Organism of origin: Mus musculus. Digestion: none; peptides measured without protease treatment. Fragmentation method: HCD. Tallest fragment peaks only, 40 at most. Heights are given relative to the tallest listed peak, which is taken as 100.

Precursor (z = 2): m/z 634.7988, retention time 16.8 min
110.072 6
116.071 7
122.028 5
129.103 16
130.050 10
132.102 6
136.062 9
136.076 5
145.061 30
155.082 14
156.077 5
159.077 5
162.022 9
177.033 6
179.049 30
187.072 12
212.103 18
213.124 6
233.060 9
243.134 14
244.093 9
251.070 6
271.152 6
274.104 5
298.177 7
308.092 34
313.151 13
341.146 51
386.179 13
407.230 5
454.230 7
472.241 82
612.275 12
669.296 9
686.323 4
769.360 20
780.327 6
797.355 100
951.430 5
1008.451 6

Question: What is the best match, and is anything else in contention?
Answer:
- NRDPEGQPGGEL - 0.99

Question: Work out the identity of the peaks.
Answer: y1 132.102, internal PG 155.082, internal EG-28 159.077, internal EG 187.072, internal PGG 212.103, y2-18 243.134, internal GGE 244.093, b2 271.152, internal PGGE 341.146, b3 386.179, y5-18 454.230, y5 472.241, b5 612.275, b6 669.296, a7 769.360, b7-17 780.327, b7 797.355, b9 951.430, b10 1008.451

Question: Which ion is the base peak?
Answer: The signal at m/z 797.355 corresponds to b7, namely the first 7 residues (NRDPEGQ), charge 1+.

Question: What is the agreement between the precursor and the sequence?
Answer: Calculated m/z 634.7969 implies an error of +3.0 ppm.

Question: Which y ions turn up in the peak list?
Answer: y1 and y5.